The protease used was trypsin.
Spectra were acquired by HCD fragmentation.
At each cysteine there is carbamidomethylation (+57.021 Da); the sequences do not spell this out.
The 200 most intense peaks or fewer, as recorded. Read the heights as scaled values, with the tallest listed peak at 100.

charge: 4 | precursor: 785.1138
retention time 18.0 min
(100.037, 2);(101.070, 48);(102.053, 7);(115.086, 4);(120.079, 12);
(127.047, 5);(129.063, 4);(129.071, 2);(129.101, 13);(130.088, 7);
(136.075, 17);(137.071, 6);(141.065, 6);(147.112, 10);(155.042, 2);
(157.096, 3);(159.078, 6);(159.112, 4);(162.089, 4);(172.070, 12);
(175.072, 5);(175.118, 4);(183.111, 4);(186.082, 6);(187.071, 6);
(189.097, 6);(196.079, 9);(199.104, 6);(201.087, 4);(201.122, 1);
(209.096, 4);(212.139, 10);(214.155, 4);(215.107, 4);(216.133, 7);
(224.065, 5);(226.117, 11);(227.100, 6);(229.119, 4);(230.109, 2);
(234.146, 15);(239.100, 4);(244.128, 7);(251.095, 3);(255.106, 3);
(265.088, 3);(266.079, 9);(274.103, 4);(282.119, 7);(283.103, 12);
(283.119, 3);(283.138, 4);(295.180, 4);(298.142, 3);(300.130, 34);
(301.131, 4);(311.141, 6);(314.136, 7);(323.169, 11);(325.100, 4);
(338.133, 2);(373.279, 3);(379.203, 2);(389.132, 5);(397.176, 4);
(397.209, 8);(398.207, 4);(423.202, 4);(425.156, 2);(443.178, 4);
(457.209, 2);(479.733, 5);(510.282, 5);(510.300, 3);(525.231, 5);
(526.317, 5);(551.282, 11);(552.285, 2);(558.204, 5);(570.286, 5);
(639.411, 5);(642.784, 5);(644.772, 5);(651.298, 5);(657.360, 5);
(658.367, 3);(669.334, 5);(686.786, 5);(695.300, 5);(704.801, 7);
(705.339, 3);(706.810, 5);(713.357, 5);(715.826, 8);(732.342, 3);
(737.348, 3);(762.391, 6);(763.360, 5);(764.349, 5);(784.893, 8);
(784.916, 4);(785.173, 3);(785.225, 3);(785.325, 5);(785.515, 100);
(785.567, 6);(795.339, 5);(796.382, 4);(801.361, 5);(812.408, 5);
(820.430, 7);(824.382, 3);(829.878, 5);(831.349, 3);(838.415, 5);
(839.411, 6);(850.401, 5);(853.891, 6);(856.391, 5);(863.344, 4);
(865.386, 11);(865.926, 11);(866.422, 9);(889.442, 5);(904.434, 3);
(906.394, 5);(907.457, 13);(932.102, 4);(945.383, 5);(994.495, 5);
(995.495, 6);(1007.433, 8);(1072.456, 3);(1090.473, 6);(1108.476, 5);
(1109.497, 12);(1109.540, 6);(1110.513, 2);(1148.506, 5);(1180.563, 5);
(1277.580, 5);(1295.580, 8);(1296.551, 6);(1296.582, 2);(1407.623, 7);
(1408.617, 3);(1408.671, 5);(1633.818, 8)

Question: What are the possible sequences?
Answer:
* NGQPESEDKYGTTPPQLDADSSYFLYSK [confident]

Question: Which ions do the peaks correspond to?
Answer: 147.112: y1; 234.146: y2; 397.209: y3; 199.104: y3^2+; 510.282: y4; 657.360: y5; 820.430: y6; 907.457: y7; 994.495: y8; 1109.497: y9; 1180.563: y10; 1295.580: y11; 1408.671: y12; 865.926: y15^2+; 995.495: y18^2+; 172.070: b2; 300.130: b3; 397.176: b4; 1148.506: b10; 1407.623: b13; 801.361: b15^2+; 865.386: b16^2+; 1072.456: b20^2+; 130.088: y1-NH3; 216.133: y2-H2O; 379.203: y3-H2O; 889.442: y7-H2O; 1277.580: y11-H2O; 155.042: b2-NH3; 282.119: b3-H2O; 283.103: b3-NH3; 644.772: b12-H2O^2+; 695.300: b13-H2O^2+; 856.391: b16-H2O^2+; 274.103: int(ADS); 283.138: int(GQP); 314.136: int(PES); 323.169: int(PPQ); 338.133: int(SSY); 389.132: int(DADS); 443.178: int(PESE); 551.282: int(PPQLD); 558.204: int(PESED); 101.070: Q immonium; 120.079: F immonium; 136.075: Y immonium; 301.131: b3 13C; 552.285: int(PPQLD) 13C; 658.367: y5 13C; 866.422: y15^2+ 13C; 1296.582: y11 13C; 1408.617: b13 13C

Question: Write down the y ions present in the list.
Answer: y1, y2, y3, y4, y5, y6, y7, y8, y9, y10, y11, y12, y15 and y18.

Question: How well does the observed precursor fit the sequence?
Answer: The theoretical m/z is 785.1110, which gives an error of +3.6 ppm.

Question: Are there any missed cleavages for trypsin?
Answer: Yes, 1; the enzyme did not cut after K9.